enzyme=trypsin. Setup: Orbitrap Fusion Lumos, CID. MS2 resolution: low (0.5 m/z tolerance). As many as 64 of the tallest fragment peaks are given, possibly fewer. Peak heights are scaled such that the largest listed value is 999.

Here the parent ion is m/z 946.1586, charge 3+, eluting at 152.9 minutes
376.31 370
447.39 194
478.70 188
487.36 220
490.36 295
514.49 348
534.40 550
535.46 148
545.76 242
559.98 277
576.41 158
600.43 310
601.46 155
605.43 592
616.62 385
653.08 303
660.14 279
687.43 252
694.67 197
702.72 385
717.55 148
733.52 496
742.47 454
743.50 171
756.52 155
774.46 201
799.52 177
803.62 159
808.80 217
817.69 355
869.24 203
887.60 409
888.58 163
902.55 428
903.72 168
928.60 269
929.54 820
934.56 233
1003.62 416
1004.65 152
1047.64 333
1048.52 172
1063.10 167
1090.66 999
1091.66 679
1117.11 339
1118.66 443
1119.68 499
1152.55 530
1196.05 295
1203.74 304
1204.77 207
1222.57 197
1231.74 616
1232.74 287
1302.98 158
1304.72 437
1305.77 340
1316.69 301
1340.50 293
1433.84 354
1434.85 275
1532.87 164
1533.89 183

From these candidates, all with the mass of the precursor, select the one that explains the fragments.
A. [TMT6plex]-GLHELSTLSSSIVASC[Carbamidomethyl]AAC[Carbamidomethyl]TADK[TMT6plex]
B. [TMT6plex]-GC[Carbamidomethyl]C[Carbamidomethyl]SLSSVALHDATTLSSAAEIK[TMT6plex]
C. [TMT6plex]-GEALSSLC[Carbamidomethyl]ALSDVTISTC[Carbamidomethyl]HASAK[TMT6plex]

[TMT6plex]-GEALSSLC[Carbamidomethyl]ALSDVTISTC[Carbamidomethyl]HASAK[TMT6plex] (C).

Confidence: very high
Interpreted peaks:
ion	m/z
y(1)	376.31
y(2)	447.39
b(3)	487.36
y(3)	534.40
y(3) 13C	535.46
y(8)++	545.76
b(9)++	559.98
b(4)	600.43
b(4) 13C	601.46
y(4)	605.43
y(10)++	653.08
b(11)++	660.14
b(5)	687.43
y(11)++	702.72
b(12)++ or y(18)+++	717.55
y(5)	742.47
y(5) 13C	743.50
b(6)-H2O	756.52
b(6)	774.46
y(13)++	803.62
b(14)++	817.69
b(7)	887.60
b(7) 13C	888.58
y(6)	902.55
y(6) 13C	903.72
y(7)	1003.62
y(7) 13C	1004.65
b(8)	1047.64
b(8) 13C	1048.52
y(8)	1090.66
y(8) 13C	1091.66
b(9)	1118.66
b(20)++	1152.55
b(21)++	1196.05
y(9)	1203.74
y(9) 13C	1204.77
b(10)	1231.74
b(10) 13C	1232.74
y(10)	1304.72
y(10) 13C	1305.77
b(12)	1433.84
b(12) 13C	1434.85
b(13)	1532.87
b(13) 13C	1533.89